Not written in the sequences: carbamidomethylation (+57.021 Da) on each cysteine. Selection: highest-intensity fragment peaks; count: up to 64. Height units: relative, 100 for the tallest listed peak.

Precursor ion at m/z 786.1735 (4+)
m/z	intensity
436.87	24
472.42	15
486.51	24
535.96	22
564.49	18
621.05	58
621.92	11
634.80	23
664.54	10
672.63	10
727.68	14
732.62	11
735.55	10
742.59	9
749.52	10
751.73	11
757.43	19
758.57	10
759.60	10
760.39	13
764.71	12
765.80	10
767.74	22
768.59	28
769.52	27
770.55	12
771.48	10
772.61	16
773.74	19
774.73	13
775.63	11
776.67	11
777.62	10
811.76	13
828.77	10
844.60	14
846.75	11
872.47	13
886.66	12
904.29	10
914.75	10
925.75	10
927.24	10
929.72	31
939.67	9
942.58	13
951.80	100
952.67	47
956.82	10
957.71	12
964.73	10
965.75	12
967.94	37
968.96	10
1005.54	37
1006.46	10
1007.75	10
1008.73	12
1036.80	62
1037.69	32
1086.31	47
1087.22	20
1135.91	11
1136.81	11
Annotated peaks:
- y6, 757.43
- y7 +S, 844.60
- y8 +L, 957.71
- y14^2, 846.75
- y16^2 +PL, 951.80
- y19^2 +VGL, 1086.31
- y20^2 +V, 1135.91
- y26^3, 967.94
- y27^3 +I, 1005.54
- b8, 872.47
- b8^2, 436.87
- b9^2 +V, 486.51
- b11^2 +VG, 564.49
- b12^2 +L, 621.05
- b10^2 or y9^2, 535.96
- y18^2 or b19^2, 1036.80
- y6 M+1, 758.57
Top hit: KIN[Deamidated]GSYHAVVGLPLVETYELLSHFNALR (probable)
Elemental formula: C145H225N37O41
Calculated monoisotopic mass: 3140.6659 Da
Intensity explained: 44%
Bonds covered: 10 of 27
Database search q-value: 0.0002
Measured neutral mass: 3140.665 Da
Order taken from the database: N3-A8, V10-G11, P13-L14, V15-L20, H23-R28

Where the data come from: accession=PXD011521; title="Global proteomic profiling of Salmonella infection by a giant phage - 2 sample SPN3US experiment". The study profiles the proteome of Salmonella enterica serovar Typhimurium cells infected with the giant phage SPN3US. It compares them with an uninfected culture at 20 minutes post infection. Each sample's gel lane was cut into six slices that were analysed separately. Protein cleavage by trypsin. Acquired on LTQ Orbitrap Velos. Fragment m/z values are accurate only to about 0.5.